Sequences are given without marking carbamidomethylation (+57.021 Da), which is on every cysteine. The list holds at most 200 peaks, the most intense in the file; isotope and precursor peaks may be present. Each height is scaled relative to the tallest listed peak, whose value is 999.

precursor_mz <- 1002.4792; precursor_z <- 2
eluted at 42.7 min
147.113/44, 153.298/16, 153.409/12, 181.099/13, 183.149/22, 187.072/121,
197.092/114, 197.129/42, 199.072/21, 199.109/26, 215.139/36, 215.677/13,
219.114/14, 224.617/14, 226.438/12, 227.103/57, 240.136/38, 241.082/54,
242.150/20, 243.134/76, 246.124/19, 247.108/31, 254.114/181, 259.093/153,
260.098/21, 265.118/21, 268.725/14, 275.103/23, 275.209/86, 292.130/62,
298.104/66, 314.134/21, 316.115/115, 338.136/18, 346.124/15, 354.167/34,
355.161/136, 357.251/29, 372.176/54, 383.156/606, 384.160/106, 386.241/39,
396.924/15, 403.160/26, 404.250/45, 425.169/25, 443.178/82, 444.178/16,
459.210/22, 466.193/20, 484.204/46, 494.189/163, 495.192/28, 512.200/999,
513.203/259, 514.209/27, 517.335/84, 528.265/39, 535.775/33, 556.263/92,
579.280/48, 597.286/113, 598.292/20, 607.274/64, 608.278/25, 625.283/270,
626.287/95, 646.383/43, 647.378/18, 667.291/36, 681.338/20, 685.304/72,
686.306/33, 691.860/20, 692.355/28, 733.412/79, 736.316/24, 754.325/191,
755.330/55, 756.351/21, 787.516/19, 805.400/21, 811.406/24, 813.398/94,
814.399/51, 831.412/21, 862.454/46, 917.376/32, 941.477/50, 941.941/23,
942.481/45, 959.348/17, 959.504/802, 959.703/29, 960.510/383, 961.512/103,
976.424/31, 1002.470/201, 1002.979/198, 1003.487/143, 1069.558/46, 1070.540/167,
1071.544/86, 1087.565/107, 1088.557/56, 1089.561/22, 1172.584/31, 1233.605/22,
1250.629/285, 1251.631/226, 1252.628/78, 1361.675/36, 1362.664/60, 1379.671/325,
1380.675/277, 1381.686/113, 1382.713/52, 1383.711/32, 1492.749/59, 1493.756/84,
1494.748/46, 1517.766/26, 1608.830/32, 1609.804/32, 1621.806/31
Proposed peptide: VN(-17.03)GEEIEYQPESEIEKK (moderate, 75%); anything else (very low, 25%)
Precursor neutral mass: 2002.944 Da
Peak identities: 512.200 (b5); 959.504 (y8); 383.156 (b4); 960.510 (y8 isotope); 1379.671 (y11); 1250.629 (y10); 1380.675 (y11 isotope); 625.283 (b6); 513.203 (b5 isotope); 1251.631 (y10 isotope); 754.325 (b7); 254.114 (b3); 1070.540 (y9-NH3); 494.189 (b5-H2O); 259.093 (int. EE); 355.161 (a4); 187.072 (int. GE); 316.115 (int. GEE); 197.092 (b2); 597.286 (a6); 1381.686 (y11 2nd isotope); 1087.565 (y9); 384.160 (b4 isotope); 961.512 (y8 2nd isotope); 626.287 (b6 isotope); 556.263 (int. PESEI); 1071.544 (y9-NH3 isotope); 275.209 (y2); 1493.756 (y12 isotope); 517.335 (y4); 443.178 (int. PESE); 733.412 (y6); 1252.628 (y10 2nd isotope); 243.134 (int. EI); 685.304 (int. PESEIE); 298.104 (int. GEE-H2O); 607.274 (b6-H2O); 292.130 (int. YQ); 1492.749 (y12); 227.103 (int. PE); 755.330 (b7 isotope); 241.082 (int. EE-H2O); 372.176 (int. EEI); 1494.748 (y12 2nd isotope); 1069.558 (y9-H2O); 484.204 (a5); 862.454 (y7); 404.250 (y3); 147.113 (y1); 646.383 (y5); 386.241 (y3-H2O); 215.139 (int. EI-CO); 1361.675 (y11-H2O); 354.167 (int. EEI-H2O); 686.306 (int. PESEIE isotope); 535.775 (y9-NH3 2+); 1621.806 (y13); 495.192 (b5-H2O isotope); 514.209 (b5 2nd isotope); 199.109 (int. PE-CO); 608.278 (b6-H2O isotope); 811.406 (y13 2+); 736.316 (b7-H2O); 459.210 (int. ESEI); 1233.605 (y10-NH3); 314.134 (int. PES); 260.098 (int. EE isotope); 598.292 (a6 isotope); 681.338 (y11-H2O 2+); 444.178 (int. PESE isotope); 346.124 (int. ESE)

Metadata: Proteins were subjected to digestion with trypsin. Dissociation method: HCD.